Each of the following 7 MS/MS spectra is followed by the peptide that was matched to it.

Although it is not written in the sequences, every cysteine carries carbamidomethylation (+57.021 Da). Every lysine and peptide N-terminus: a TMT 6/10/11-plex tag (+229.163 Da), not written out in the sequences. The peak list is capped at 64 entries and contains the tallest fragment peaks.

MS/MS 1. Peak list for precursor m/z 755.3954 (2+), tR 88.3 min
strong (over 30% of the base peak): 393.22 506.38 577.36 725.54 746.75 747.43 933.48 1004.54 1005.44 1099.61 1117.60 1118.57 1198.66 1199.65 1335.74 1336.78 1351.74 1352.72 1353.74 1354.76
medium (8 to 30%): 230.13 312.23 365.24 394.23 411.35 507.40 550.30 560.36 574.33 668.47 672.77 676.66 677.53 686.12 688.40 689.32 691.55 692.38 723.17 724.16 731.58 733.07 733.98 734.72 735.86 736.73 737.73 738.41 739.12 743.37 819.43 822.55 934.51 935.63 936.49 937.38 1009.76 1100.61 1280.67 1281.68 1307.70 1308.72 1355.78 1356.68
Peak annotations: y2+ +HR 312.23 | y3+ +V 411.35 | y4+ +Y 574.33 | y5+ +N 688.40 | y6+ +M 819.43 | y7+ +N 933.48 | y8+ +A 1004.54 | y9+ +L 1117.60 | b1+ +Y 393.22 | b2+ +L 506.38 | b3+ +A 577.36 | b4+ +N 691.55 | b5+ +M 822.55 | b6+ +N 936.49 | b7+ +Y 1099.61 | b8+ +V 1198.66 | b9+ +H 1335.74 | b9++ 668.47 | a1+ 365.24 | a9+ 1307.70 | precursor-H2O++ 746.75 | b2+ isotope 507.40 | y5+ isotope 689.32 | b4+ isotope 692.38 | y7+ isotope 934.51 | b6+ isotope 937.38 | y8+ isotope 1005.44 | y9+ isotope 1118.57 | b8+ isotope 1199.65 | b9+ isotope 1336.78
Leading candidate: YLANMNYVHR
Confidence: 99%
Bonds covered: 9 of 9

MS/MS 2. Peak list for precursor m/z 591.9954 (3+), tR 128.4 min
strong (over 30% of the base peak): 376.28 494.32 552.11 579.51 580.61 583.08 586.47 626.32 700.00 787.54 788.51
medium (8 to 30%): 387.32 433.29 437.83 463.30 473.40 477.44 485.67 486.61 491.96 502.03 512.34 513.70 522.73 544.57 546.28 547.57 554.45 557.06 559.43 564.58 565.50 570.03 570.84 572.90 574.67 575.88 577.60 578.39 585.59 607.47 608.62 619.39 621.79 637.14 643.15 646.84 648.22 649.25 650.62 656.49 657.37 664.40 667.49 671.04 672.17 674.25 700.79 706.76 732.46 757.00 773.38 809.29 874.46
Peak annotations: y4+ 512.34 | y5+ +N 626.32 | y6+ +F 773.38 | y6++ 387.32 | y7+ +T 874.46 | y7++ 437.83 | y8++ +L 494.32 | y9++ +D 552.11 | b3+ +LSE 559.43 | b5+ +LD 787.54 | b11++ 757.00 | b5+ isotope 788.51
Leading candidate: LSELDLTFNHLSR
Confidence: 99%
Bonds covered: 8 of 12

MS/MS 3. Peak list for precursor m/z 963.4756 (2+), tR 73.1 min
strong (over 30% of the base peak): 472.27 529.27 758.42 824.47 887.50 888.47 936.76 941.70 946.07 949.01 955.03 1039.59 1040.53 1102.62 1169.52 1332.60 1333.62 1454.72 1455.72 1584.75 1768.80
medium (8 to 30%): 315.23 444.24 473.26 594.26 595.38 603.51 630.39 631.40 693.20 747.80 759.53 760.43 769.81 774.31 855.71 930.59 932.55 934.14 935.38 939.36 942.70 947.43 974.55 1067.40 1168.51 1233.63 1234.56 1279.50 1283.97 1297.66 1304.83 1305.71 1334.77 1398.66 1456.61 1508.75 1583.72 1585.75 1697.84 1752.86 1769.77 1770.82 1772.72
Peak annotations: y6+ 594.26 | y7+ +V 693.20 | y8+ +M 824.47 | y10+ +SQ 1039.59 | y11+ +E 1168.51 | y14+ +GTQ 1454.72 | y15+ +E 1583.72 | b2+ +IE 472.27 | b3+ +G 529.27 | b4+ +T 630.39 | b5+ +Q 758.42 | b6+ +E 887.50 | b7+ +S 974.55 | b8+ +Q 1102.62 | b9+ +M 1233.63 | b10+ +V 1332.60 | y9-NH3+ 935.38 | y12-NH3+ 1279.50 | a1+ 315.23 | a2+ 444.24 | b2+ isotope 473.26 | b4+ isotope 631.40 | b5+ isotope 759.53 | b6+ isotope 888.47 | b10+ isotope 1333.62
Leading candidate: IEGTQESQMVGSSSTR
Confidence: 99%
Bonds covered: 10 of 15

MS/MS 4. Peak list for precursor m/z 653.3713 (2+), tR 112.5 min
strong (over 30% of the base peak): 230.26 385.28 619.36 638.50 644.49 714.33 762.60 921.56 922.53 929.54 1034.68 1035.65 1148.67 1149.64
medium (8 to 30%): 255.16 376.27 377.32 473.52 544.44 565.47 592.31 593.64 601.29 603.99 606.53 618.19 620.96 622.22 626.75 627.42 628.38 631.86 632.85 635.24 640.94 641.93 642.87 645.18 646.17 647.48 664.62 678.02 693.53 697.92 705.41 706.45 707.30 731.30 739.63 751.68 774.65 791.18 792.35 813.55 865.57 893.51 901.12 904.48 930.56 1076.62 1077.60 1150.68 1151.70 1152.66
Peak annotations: y3+ +LPR 385.28 | y5+ +SE 601.29 | y6+ +L 714.33 | y8+ +SQ 929.54 | b1+ +F 377.32 | b3+ +SQ 592.31 | b4+ +L 705.41 | b5+ +S 792.35 | b6+ +E 921.56 | b7+ +L 1034.68 | y2-NH3+ 255.16 | b6-NH3+ 904.48 | a6+ 893.51 | precursor-H2O++ 644.49 | b4+ isotope 706.45 | b6+ isotope 922.53 | y8+ isotope 930.56 | b7+ isotope 1035.65
Leading candidate: FSQLSELPR
Confidence: 99%
Bonds covered: 6 of 8

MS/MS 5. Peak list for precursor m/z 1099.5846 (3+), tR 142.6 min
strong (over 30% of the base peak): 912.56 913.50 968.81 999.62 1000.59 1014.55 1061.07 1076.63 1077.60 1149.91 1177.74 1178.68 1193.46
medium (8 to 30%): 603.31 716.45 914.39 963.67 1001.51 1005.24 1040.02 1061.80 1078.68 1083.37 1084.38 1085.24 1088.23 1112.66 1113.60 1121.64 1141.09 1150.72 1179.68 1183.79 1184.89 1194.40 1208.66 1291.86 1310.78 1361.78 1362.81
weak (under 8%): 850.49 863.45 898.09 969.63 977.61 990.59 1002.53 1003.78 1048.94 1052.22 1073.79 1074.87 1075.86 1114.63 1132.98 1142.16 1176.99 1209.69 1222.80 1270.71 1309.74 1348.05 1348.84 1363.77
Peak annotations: y5+ 603.31 | y6+ +I 716.45 | y8+ +PV 912.56 | y9+ +S 999.62 | y10+ +L 1112.66 | y11+ +A 1183.79 | y12+ +S 1270.71 | y19++ 968.81 | b5+ 863.45 | b6+ +N 977.61 | b7+ +V 1076.63 | b8+ +T 1177.74 | b10+ +PS 1361.78 | b16++ 963.67 | b20++ 1149.91 | b21++ +S 1193.46 | b24++ +PVI 1348.05 | b15-H2O++ 898.09 | b17-H2O++ 1005.24 | y8+ isotope 913.50 | y9+ isotope 1000.59 | b7+ isotope 1077.60 | y10+ isotope 1113.60 | b8+ isotope 1178.68 | y11+ isotope 1184.89 | b10+ isotope 1362.81
Leading candidate: LLDEYNVTPSPPGTVLTSALSPVICGPNR
Confidence: 90%
Bonds covered: 13 of 28

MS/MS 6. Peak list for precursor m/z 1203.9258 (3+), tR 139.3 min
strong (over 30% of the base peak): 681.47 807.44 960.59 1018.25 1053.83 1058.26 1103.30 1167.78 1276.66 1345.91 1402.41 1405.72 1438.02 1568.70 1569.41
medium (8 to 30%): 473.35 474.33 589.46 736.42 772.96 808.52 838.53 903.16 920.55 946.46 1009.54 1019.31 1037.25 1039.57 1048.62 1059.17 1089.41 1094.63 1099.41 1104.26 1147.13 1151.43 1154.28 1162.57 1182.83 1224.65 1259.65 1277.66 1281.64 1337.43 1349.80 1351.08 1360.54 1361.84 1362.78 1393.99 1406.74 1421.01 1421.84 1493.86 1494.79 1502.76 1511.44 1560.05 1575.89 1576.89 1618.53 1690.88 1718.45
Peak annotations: y4+ 474.33 | y5+ +D 589.46 | y6+ +F 736.42 | y7+ +A 807.44 | y8+ +L 920.55 | y9+ +Q 1048.62 | y10+ +N 1162.57 | y11+ +N 1276.66 | y12+ +E 1405.72 | y14+ +AV 1575.89 | y15+ +D 1690.88 | y21++ 1182.83 | b9+ 1361.84 | b9++ 681.47 | b12++ +SLN 838.53 | b13++ +E 903.16 | b14++ +D 960.59 | b15++ +D 1018.25 | b16++ +A 1053.83 | b17++ +V 1103.30 | b18++ +E 1167.78 | b19++ +N 1224.65 | b20++ +N 1281.64 | b21++ +Q 1345.91 | b22++ +L 1402.41 | b23++ +A 1438.02 | b24++ +F 1511.44 | b25++ +D 1568.70 | b26++ +V 1618.53 | b28++ +AE 1718.45 | y11-NH3+ 1259.65 | b25-H2O++ 1560.05 | y7+ isotope 808.52 | y11+ isotope 1277.66 | b9+ isotope 1362.78 | y12+ isotope 1406.74 | y14+ isotope 1576.89
Leading candidate: FRPELINFDSLNEDDAVENNQLAFDVAER
Confidence: 99%
Bonds covered: 18 of 28

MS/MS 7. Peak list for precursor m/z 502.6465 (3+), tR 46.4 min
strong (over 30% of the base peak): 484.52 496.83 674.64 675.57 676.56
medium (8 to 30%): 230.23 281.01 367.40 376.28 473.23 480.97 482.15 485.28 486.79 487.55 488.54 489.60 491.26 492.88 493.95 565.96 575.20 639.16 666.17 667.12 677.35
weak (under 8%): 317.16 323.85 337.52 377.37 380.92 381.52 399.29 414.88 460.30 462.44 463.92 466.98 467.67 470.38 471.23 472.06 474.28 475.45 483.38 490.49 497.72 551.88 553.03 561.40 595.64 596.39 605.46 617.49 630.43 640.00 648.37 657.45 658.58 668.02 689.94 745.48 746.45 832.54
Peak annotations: y1+ +K 376.28 | y3+ +GQ 561.40 | y4+ +S 648.37 | y5+ +P 745.48 | y6+ +S 832.54 | b1+ +S 317.16 | b2+ +K 674.64 | b5++ +SPS 473.23 | b7++ +GQ 565.96 | b2-NH3+ 657.45 | b6-H2O++ 492.88 | precursor-H2O+++ 496.83 | y1+ isotope 377.37 | y5+ isotope 746.45
Leading candidate: SKSPSGQK
Confidence: 99%
Bonds covered: 6 of 7

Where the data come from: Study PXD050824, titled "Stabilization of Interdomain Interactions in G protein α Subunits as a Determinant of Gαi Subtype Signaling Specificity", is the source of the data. Sample species: Homo sapiens. On-bead tryptic digestion of proximity-labeled proteins, TMT 11-plex labeling, high-pH reversed-phase fractionation into eight fractions; nanoLC C18 50 cm, Orbitrap Fusion with multinotch SPS-MS3 quantitation. Proteins were cut into peptides with trypsin. Recorded with CID fragmentation (instrument: Orbitrap Fusion). Fragment masses are of low resolution, good to about 0.5 m/z.